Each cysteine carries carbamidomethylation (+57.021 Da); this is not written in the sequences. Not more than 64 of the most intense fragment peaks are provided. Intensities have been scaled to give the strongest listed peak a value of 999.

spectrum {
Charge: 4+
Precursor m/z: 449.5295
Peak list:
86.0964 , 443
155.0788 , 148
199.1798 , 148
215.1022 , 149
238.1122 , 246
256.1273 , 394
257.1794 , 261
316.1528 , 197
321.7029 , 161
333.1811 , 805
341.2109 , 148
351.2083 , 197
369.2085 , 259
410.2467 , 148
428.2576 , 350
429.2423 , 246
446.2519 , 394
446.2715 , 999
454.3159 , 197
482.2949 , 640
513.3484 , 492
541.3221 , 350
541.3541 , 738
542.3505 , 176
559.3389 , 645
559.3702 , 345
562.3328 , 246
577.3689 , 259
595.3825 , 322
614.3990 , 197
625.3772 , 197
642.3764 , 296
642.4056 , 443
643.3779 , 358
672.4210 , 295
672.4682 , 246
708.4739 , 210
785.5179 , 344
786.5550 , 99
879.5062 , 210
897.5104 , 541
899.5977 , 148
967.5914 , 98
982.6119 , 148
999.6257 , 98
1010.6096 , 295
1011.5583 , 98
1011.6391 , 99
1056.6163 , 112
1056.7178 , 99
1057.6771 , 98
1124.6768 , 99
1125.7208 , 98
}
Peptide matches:
#1 LRASITPGTILIILTGR - 0.90
PTMs: none
Chemical formula: C81H147N23O22
Calculated mass: 1794.1091 Da
Precursor error: -11.2 ppm
Matched intensity: 50%
Cleavages seen: 6 of 16
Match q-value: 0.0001
Protein match: Large ribosomal subunit protein eL6 (RPL6, Q02878)
Location: 140-156
Species: Homo sapiens
Observed mass: 1794.089 Da
Order not fixed by the main ion series: L1-S4, P7-T9, L14-R17
Assigned peaks:
m/z 86.0964: imm. L/I
m/z 256.1273: internal TPG
m/z 321.7029: b6(2+)
m/z 410.2467: b4-H2O
m/z 428.2576: b4
m/z 429.2423: y4-NH3
m/z 446.2715: y4
m/z 482.2949: internal PGTIL
m/z 513.3484: a5
m/z 541.3541: b5
m/z 577.3689: y11(2+)
m/z 595.3825: internal PGTILI
m/z 614.3990: a6
m/z 625.3772: b6-NH3
m/z 642.4056: b6
m/z 785.5179: y7
m/z 879.5062: b9-H2O
m/z 897.5104: b9
m/z 982.6119: y9-NH3
m/z 1010.6096: b10

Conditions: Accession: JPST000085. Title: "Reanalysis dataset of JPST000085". The sample was sourced from Homo sapiens. Conditions of this sample: strain: 585A1 induced pluripotent stem cell line; material: cells. Proteins were digested with trypsin. Instrument: TripleTOF 5600.